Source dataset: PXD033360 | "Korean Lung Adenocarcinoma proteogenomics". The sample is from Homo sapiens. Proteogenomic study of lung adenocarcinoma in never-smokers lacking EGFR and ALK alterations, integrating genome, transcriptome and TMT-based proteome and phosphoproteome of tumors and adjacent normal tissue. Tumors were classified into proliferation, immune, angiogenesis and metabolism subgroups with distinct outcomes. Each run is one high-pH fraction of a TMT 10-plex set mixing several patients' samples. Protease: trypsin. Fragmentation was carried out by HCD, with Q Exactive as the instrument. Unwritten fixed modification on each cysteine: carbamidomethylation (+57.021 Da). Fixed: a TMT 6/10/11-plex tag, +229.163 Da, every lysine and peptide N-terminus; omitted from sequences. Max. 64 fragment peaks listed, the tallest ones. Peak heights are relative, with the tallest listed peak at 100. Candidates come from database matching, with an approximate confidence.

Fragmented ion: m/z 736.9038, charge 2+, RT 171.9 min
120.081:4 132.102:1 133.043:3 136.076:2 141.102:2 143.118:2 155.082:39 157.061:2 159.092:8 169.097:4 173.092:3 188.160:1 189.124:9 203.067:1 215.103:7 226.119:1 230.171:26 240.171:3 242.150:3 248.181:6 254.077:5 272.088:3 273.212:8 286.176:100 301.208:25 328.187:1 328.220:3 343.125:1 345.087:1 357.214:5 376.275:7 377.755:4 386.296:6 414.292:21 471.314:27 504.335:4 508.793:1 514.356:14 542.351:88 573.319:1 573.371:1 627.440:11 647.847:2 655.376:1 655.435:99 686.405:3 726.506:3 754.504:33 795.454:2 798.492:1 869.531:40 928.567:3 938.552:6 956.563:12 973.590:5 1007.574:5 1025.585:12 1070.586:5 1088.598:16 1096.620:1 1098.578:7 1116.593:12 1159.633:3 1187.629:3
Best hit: ALGALVDSCAPGL
Estimated probability: 99%
Modifications: only the fixed ones; Molecular formula: C61[13C]4H110N15[15N]O20S; Intensity explained: 87%; Bond coverage: 12 of 12; Precursor neutral mass: 1471.793 Da; Termini: one end was not made by the enzyme; Order not shown by the fragments: none
Ions assigned:
132.102: y1
133.043: Imm-C(cam)
141.102: int AP-CO
155.082: int PG
169.097: int AP
189.124: y2
203.067: int DS
215.103: int VD
226.119: int APG
230.171: whole tag
242.150: int LGA
273.212: a1
286.176: y3
301.208: b1
328.187: int LVD
357.214: y4
386.296: a2
414.292: b2
471.314: b3
514.356: a4
542.351: b4
627.440: a5
655.435: b5
726.506: a6
754.504: b6
869.531: b7
928.567: a8
938.552: b8-H2O
956.563: b8
1088.598: a9
1098.578: b9-H2O
1116.593: b9
1159.633: a10
1187.629: b10